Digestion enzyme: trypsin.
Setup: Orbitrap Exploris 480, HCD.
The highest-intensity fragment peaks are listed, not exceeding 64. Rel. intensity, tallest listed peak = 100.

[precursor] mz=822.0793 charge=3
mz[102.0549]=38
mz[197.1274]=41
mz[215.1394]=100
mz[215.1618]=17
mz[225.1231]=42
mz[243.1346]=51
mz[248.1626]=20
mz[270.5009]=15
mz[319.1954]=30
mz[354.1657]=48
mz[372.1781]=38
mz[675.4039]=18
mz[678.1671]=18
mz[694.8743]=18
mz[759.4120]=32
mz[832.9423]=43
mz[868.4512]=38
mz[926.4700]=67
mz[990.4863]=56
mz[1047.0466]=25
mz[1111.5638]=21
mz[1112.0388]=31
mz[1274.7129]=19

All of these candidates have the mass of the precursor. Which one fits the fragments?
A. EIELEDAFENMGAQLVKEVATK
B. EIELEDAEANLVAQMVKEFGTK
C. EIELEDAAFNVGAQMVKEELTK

Answer A: EIELEDAFENMGAQLVKEVATK.

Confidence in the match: secure, 99%
Labelled peaks: 102.0549 a1, 215.1394 a2, 225.1231 b2-H2O, 243.1346 b2, 248.1626 y2, 319.1954 y3, 354.1657 b3-H2O, 372.1781 b3, 675.4039 y6, 694.8743 y13++, 759.4120 y14++, 832.9423 y15++, 868.4512 y16++, 990.4863 y18++, 1047.0466 y19++, 1111.5638 y20++, 1274.7129 y12